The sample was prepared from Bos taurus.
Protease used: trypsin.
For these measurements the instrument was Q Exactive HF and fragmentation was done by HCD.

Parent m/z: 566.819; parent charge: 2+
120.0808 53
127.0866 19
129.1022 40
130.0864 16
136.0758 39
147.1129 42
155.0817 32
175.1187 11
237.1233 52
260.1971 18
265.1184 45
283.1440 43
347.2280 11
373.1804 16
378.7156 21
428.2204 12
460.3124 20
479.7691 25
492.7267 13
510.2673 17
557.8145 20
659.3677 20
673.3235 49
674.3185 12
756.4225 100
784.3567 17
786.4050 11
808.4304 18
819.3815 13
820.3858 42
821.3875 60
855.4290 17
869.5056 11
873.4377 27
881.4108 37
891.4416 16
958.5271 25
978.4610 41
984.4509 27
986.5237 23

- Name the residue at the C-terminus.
  K, lysine.

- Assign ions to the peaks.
  - y1, 147.1129
- y2, 260.1971
- y3, 347.2280
- y4, 460.3124
- b3, 373.1804
- b6, 673.3235
- b7, 786.4050
- b8, 873.4377
- b9, 986.5237
- y1-H2O, 129.1022
- y1-NH3, 130.0864
- y9-H2O, 958.5271
- y9-H2O^2+, 479.7691
- b8-H2O, 855.4290
- b8-H2O^2+, 428.2204
- p-H2O^2+, 557.8145

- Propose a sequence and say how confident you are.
  RTDKGDLSLK, probability 99%

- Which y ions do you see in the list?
  y1, y2, y3 and y4.

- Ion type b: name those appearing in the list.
  b3, b6, b7, b8 and b9.

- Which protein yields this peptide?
  Tumor-associated calcium signal transducer 2 (TACSTD2, F1MSN2), residues 131 to 140.

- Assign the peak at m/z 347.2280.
  Peak at m/z 347.2280, assigned y3: the last 3 residues (SLK), charge 1+.